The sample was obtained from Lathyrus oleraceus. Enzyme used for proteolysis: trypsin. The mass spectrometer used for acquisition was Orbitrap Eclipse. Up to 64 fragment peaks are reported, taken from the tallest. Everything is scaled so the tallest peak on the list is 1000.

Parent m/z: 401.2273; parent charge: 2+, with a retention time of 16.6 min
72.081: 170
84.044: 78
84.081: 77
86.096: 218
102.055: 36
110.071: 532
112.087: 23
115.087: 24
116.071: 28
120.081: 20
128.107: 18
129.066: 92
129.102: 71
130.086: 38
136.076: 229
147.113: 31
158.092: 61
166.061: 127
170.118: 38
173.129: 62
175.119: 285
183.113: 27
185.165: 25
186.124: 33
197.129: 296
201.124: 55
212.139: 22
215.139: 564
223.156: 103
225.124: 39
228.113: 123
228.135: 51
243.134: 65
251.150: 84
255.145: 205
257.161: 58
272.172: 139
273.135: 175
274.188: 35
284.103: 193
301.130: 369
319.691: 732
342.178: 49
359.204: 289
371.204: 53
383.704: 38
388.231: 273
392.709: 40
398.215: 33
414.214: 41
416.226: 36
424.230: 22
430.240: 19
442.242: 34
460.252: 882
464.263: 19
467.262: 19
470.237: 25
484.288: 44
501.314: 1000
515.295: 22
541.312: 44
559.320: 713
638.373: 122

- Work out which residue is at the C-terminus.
  Arginine, symbol R.

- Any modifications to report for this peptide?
  No, none to report.

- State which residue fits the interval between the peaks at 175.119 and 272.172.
  Gap: 97.053 | Match: proline (P) | Residue mass: 97.053

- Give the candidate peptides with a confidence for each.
  EIVTSPR (very high, 99%)

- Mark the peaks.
  175.119 is y1; 272.172 is y2; 359.204 is y3; 460.252 is y4; 559.320 is y5; 243.134 is b2; 158.092 is y1-NH3; 255.145 is y2-NH3; 342.178 is y3-NH3; 442.242 is y4-H2O; 541.312 is y5-H2O; 225.124 is b2-H2O; 102.055 is a1; 215.139 is a2; 392.709 is p-NH3++; 173.129 is int VT-CO; 183.113 is int VT-H2O; 201.124 is int VT; 72.081 is immonium V; 84.044 is immonium E-H2O; 86.096 is immonium L/I; 112.087 is immonium R-NH3

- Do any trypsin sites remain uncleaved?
  No, none.